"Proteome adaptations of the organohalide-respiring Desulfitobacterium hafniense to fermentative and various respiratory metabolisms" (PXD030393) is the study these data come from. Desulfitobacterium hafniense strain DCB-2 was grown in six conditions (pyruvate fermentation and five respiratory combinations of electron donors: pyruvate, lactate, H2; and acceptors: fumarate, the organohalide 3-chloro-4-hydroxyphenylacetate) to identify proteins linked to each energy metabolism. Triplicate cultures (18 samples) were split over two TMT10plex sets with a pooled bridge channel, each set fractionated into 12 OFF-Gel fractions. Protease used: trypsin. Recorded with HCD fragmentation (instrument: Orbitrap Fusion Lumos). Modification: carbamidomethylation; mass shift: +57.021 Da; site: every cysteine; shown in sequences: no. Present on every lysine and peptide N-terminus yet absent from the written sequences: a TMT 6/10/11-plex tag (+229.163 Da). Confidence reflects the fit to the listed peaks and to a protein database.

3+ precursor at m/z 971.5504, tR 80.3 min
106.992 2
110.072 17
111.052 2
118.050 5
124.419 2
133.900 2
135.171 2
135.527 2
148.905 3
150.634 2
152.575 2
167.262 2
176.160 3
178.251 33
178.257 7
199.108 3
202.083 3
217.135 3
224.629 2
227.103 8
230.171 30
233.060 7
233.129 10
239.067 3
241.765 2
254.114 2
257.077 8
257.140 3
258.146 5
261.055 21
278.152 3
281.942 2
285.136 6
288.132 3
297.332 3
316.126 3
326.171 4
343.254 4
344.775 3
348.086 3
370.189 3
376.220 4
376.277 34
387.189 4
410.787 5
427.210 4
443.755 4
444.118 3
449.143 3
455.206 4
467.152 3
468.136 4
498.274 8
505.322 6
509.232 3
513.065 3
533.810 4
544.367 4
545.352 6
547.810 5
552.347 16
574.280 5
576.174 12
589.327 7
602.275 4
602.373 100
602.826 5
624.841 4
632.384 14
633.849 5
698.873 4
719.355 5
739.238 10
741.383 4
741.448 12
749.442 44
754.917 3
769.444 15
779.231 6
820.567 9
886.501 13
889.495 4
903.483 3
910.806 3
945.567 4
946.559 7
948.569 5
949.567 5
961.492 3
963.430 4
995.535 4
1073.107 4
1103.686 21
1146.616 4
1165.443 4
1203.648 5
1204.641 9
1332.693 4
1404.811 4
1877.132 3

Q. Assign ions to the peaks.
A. 110.072 = imm H; 230.171 = intact tag; 326.171 = int. PQ(deam)V; 343.254 = b1; 376.220 = b5-H2O²⁺; 376.277 = y1; 410.787 = y3²⁺; 498.274 = b7²⁺; 545.352 = b3; 547.810 = b8²⁺; 552.347 = y6²⁺; 589.327 = b9-H2O²⁺; 624.841 = b10-H2O²⁺; 632.384 = b4; 633.849 = b10²⁺; 741.448 = a5; 754.917 = b12²⁺; 769.444 = b5; 820.567 = y3; 995.535 = b7; 1103.686 = y6; 1404.811 = y9

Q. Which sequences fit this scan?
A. LTTSHPQ(deam)VTAELVSDPADSKK
Confidence: almost certain, 98%
Next best: none found

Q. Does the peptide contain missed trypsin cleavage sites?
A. After K20; 1 in total.

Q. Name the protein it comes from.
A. Putative cell wall binding repeat 2-containing protein (Dhaf_4483, B8FWI6), residues 564 to 584.